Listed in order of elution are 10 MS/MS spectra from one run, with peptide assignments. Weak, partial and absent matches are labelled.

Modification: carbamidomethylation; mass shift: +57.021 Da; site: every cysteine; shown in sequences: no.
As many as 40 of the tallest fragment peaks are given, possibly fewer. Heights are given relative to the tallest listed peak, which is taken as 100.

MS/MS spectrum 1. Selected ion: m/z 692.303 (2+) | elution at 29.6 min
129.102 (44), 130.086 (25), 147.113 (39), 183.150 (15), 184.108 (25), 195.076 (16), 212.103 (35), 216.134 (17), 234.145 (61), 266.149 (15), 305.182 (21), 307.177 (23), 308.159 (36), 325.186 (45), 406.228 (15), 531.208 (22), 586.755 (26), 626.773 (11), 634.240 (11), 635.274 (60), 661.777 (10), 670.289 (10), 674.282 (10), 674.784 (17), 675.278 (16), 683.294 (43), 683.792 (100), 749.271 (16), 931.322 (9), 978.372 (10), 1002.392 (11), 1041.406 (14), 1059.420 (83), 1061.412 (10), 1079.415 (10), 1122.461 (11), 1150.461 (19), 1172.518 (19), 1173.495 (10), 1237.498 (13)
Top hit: NPLGDDDASATASK, carrying a sodium ion in place of a proton (+21.982 Da) at an undetermined site (probable)
Peak labels: 147.113 [y1 +K], 234.145 [y2 +S], 305.182 [y3 +A], 406.228 [y4 +T], 1002.392 [y10], 1059.420 [y11 +G], 586.755 [y12++ +L], 635.274 [y13++ +P], 212.103 [b2 +NP], 325.186 [b3 +L], 634.240 [b6 +GD(na)D], 749.271 [b7 +D], 978.372 [b10 +ASA], 1079.415 [b11 +T], 1150.461 [b12 +A], 1237.498 [b13 +S], 129.102 [y1-H2O], 130.086 [y1-NH3], 216.134 [y2-H2O], 1041.406 [y11-H2O], 626.773 [y13-NH3++], 195.076 [b2-NH3], 307.177 [b3-H2O], 308.159 [b3-NH3], 1061.412 [b11-H2O], 184.108 [a2], 1122.461 [a12], 683.294 [p-H2O++], 683.792 [p-NH3++]

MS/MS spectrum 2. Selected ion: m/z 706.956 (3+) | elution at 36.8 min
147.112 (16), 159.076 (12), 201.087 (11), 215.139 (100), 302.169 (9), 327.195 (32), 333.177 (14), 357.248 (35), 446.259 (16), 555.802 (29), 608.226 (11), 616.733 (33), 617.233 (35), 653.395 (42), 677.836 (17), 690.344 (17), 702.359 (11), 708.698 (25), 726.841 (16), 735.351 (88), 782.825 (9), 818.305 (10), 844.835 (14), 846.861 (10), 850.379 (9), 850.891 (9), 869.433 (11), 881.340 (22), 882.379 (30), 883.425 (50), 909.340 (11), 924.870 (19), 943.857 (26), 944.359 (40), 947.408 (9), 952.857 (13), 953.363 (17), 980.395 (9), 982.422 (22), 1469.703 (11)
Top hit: AAQSPQQHSSGDPTEEESPV, carrying a calcium ion in place of two protons (+37.947 Da) at an undetermined site (possible)
Peak labels: 215.139 [y2 +PV], 302.169 [y3 +S], 881.340 [y16++], 924.870 [y17++ +S], 616.733 [b12++], 844.835 [b16++], 909.340 [b17++ +E], 952.857 [b18++ +S], 980.395 [y18-NH3++], 608.226 [b12-NH3++], 943.857 [b18-H2O++], 944.359 [b18-NH3++], 617.233 [b12++ iso1], 953.363 [b18++ iso1]

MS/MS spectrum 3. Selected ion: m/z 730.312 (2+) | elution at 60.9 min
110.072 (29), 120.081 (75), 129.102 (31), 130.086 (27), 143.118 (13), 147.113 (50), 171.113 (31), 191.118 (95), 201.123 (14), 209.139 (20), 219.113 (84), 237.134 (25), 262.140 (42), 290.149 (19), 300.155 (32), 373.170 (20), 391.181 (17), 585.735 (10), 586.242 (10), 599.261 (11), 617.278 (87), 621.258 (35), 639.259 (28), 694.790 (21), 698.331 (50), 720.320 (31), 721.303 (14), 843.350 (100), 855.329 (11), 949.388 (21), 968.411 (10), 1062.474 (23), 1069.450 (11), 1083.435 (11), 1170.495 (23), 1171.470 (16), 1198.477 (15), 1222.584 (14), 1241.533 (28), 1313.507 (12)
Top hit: AFASDITDPEEDK with a sodium ion in place of a proton (+21.982 Da); the site is not settled (probable)
Peak labels: 147.113 [y1 +K], 262.140 [y2 +D], 391.181 [y3 +E], 617.278 [y5 +PE], 855.329 [y7 +TD(na)], 968.411 [y8 +I], 1083.435 [y9 +D], 1170.495 [y10 +S], 585.735 [y10++], 1241.533 [y11 +A], 621.258 [y11++], 694.790 [y12++ +F], 219.113 [b2 +AF], 290.149 [b3 +A], 843.350 [b8], 1069.450 [b10 +PE], 1198.477 [b11 +E], 1313.507 [b12 +D], 129.102 [y1-H2O], 130.086 [y1-NH3], 373.170 [y3-H2O], 599.261 [y5-H2O], 191.118 [a2], 721.303 [p-H2O++], 120.081 [immonium F], 586.242 [y10++ iso1]

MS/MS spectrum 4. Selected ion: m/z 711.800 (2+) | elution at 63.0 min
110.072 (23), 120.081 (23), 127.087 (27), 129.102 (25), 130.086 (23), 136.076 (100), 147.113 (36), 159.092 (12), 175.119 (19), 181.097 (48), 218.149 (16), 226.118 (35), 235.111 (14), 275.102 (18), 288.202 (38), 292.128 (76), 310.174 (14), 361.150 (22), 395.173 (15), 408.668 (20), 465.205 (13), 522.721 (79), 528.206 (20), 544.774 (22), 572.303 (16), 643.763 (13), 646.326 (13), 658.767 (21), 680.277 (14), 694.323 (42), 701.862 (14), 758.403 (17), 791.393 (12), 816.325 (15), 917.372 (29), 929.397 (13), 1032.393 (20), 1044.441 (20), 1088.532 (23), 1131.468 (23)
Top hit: YQVDPDACFSAK and a sodium ion in place of a proton (+21.982 Da), position not fixed by the fragments (possible)
Peak labels: 147.113 [y1 +K], 218.149 [y2 +A], 1032.393 [y9], 1131.468 [y10 +V], 292.128 [b2 +YQ], 528.206 [b4 +VD(na)], 129.102 [y1-H2O], 130.086 [y1-NH3], 275.102 [b2-NH3], 120.081 [immonium F], 136.076 [immonium Y]

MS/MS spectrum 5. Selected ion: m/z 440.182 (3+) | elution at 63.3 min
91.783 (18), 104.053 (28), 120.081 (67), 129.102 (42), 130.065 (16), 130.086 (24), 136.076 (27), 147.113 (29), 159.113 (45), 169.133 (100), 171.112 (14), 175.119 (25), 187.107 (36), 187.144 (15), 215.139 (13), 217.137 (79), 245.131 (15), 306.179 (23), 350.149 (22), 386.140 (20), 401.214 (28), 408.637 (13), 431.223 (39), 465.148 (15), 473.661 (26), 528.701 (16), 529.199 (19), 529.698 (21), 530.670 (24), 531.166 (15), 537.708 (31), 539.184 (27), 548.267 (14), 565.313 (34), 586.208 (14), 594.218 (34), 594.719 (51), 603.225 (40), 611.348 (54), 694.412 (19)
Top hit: LMIEMDGTENK, carrying a calcium ion in place of two protons (+37.947 Da) at an undetermined site (possible)
Peak labels: 147.113 [y1 +K], 548.267 [y5], 537.708 [y9++], 603.225 [y10++ +M], 245.131 [b2 +LM], 129.102 [y1-H2O], 130.086 [y1-NH3], 528.701 [y9-H2O++], 529.199 [y9-NH3++], 594.218 [y10-H2O++], 594.719 [y10-NH3++], 217.137 [a2], 104.053 [immonium M], 529.698 [y9-NH3++ iso1]

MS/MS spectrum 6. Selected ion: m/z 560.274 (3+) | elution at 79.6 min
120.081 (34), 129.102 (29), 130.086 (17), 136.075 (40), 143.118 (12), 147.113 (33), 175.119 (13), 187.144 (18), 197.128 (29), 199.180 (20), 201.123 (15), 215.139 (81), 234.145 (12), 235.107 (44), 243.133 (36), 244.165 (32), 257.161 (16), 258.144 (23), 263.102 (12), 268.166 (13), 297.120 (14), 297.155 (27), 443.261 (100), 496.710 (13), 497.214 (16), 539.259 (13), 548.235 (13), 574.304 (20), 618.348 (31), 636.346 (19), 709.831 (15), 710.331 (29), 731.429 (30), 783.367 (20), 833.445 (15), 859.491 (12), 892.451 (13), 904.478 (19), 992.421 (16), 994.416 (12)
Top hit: LEQGQAIDDLMPAQK with a sodium ion in place of a proton (+21.982 Da) (unlocalised) (possible)
Peak labels: 147.113 [y1 +K], 443.261 [y4 +PAQ], 574.304 [y5 +M], 783.367 [y14++], 243.133 [b2 +LE], 992.421 [b9], 129.102 [y1-H2O], 130.086 [y1-NH3], 257.161 [y2-H2O], 258.144 [y2-NH3], 709.831 [y13-H2O++], 710.331 [y13-NH3++], 215.139 [a2], 297.155 [PAQ internal]

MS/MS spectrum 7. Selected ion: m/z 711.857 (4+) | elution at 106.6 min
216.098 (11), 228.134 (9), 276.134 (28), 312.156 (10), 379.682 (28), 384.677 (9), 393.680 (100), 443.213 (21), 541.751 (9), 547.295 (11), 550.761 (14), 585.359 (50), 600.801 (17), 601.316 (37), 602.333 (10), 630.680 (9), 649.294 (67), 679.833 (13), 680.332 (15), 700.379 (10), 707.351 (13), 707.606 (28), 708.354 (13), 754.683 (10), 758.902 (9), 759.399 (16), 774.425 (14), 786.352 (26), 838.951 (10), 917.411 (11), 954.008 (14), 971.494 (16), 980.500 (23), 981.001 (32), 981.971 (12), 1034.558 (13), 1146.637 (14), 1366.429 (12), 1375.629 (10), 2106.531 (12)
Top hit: RDYVDHVSQVEPVDGVVLVDPELVK + a calcium ion in place of two protons (+37.947 Da) (site open) (possible)
Peak labels: 585.359 [y5], 700.379 [y6 +D], 758.902 [y14++], 980.500 [y18++], 649.294 [b5], 786.352 [b6 +H], 393.680 [b6++], 443.213 [b7++ +V], 550.761 [b9++ +SQ], 917.411 [b16++], 971.494 [y18-H2O++], 384.677 [b6-H2O++], 541.751 [b9-H2O++], 707.351 [p-H2O++++], 707.606 [p-NH3++++], 216.098 [SQ internal], 228.134 [QV internal], 312.156 [VDP internal], 759.399 [y14++ iso1], 981.001 [y18++ iso1]

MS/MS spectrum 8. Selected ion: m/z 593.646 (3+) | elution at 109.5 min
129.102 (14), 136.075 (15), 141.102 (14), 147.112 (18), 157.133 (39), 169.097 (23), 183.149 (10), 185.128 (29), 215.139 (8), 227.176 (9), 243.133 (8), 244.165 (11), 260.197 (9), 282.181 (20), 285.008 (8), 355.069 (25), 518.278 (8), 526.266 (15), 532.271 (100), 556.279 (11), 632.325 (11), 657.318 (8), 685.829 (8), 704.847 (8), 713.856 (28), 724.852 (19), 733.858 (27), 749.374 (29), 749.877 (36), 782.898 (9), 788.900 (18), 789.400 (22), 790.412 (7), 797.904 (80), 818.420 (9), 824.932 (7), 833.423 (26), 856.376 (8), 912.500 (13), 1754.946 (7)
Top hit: IAPALISSGISVVEQEK and a calcium ion in place of two protons (+37.947 Da), position not fixed by the fragments (possible)
Peak labels: 147.112 [y1 +K], 856.376 [y7], 657.318 [y12++], 713.856 [y13++ +L], 749.374 [y14++ +A], 797.904 [y15++ +P], 532.271 [y15+++], 833.423 [y16++ +A], 185.128 [b2 +IA], 282.181 [b3 +P], 129.102 [y1-H2O], 704.847 [y13-H2O++], 788.900 [y15-H2O++], 789.400 [y15-NH3++], 157.133 [a2], 141.102 [AP-CO internal], 169.097 [AP internal], 227.176 [LI internal], 749.877 [y14++ iso1]

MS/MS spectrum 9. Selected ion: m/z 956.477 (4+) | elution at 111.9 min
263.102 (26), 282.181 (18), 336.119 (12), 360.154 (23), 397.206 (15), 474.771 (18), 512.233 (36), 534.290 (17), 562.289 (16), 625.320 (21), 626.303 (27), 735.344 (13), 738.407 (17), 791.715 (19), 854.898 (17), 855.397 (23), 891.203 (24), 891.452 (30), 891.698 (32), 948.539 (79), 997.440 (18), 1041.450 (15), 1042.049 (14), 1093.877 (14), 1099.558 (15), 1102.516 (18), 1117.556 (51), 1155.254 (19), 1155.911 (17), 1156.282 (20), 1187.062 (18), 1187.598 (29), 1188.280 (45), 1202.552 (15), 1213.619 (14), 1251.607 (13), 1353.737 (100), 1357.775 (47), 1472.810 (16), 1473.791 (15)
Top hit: DFPIAN(deam)GDRQSPVDIDTATAQHDPALQPLLISYDK (likely) or DFPIANGDRQSPVDIDTATAQ(deam)HDPALQPLLISYDK (unlikely)
Localization is not certain.
Peak labels (top candidate): 512.233 [y4], 625.320 [y5 +I], 738.407 [y6 +L], 948.539 [y8 +PL], 474.771 [y8++], 1357.775 [y12], 1472.810 [y13 +D], 1093.877 [y30+++], 1117.556 [y31+++ +A], 1155.254 [y32+++ +I], 1187.598 [y33+++ +P], 263.102 [b2 +DF], 360.154 [b3 +P], 1202.552 [b11], 282.181 [PIA internal], 397.206 [PIAN(deam) internal]

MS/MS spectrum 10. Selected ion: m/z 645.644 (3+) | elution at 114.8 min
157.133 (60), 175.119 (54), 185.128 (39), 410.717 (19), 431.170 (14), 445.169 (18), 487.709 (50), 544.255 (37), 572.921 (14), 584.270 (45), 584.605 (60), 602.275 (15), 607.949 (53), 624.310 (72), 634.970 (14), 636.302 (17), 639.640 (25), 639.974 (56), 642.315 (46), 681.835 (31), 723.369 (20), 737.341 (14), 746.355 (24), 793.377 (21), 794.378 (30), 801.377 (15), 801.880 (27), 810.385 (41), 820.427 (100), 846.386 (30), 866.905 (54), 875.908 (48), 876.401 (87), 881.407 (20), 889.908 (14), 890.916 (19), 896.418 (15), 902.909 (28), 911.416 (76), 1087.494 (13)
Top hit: LAMQEFMILPVGASSFR + a calcium ion in place of two protons (+37.947 Da) (site open) (probable)
Peak labels: 175.119 [y1 +R], 624.310 [y6], 723.369 [y7 +V], 820.427 [y8 +P], 410.717 [y8++], 746.355 [y13++], 810.385 [y14++ +Q], 875.908 [y15++ +M], 584.270 [y15+++], 911.416 [y16++ +A], 607.949 [y16+++], 185.128 [b2 +LA], 737.341 [y13-H2O++], 801.377 [y14-H2O++], 801.880 [y14-NH3++], 866.905 [y15-H2O++], 902.909 [y16-NH3++], 157.133 [a2], 639.640 [p-H2O+++], 639.974 [p-NH3+++], 584.605 [y15+++ iso1]

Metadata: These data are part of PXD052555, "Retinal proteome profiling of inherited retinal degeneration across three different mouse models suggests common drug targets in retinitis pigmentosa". organism=Mus musculus. Frozen retinas ground in liquid nitrogen, lysed in SDC buffer, reduced with TCEP, alkylated with chloroacetamide, digested with Lys-C and trypsin, desalted on C18; label-free DDA LC-MS/MS on Q Exactive, MaxQuant/MaxLFQ quantification. The proteins were cleaved with trypsin. Instrument used: Q Exactive. Fragmentation used: HCD.